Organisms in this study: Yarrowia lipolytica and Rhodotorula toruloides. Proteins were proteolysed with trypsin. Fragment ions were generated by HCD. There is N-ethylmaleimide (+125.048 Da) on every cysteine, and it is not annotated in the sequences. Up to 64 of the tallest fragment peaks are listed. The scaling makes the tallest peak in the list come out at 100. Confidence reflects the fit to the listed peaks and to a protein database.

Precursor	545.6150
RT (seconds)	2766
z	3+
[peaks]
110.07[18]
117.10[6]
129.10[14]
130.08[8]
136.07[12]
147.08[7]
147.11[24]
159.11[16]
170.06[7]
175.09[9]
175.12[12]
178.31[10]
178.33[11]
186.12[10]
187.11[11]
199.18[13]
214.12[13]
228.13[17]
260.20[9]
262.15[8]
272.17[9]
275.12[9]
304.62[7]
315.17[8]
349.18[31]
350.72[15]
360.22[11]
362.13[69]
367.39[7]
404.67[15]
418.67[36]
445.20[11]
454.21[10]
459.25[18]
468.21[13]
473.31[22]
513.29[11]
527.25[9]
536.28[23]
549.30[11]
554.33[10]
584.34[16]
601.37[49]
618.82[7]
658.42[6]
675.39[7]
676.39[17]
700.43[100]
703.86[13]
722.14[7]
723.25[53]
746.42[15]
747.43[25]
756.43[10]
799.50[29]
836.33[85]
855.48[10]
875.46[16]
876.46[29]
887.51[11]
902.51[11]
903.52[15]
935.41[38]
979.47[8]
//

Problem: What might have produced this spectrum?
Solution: HHEM[Oxidation]GDLVVQINVK [99%]

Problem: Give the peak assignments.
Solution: 700.43 is y6, 836.33 is b7, 362.13 is b6++, 723.25 is b6, 601.37 is y5, 935.41 is b8, 418.67 is b7++, 799.50 is y7, 147.11 is y1, 473.31 is y4, 110.07 is immonium H, 228.13 is int(VQ), 584.34 is y5-NH3, 350.72 is y6++, 129.10 is y1-H2O, 214.12 is int(NV), 468.21 is b8++, 360.22 is y3, 186.12 is int(NV-CO), 275.12 is b2, 130.08 is y1-NH3, 304.62 is b5++

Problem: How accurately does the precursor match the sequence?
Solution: -0.9 ppm, based on a calculated m/z of 545.6155.

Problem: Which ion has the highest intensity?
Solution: m/z 700.43 represents y6, namely the last 6 residues (VQINVK), charge 1+.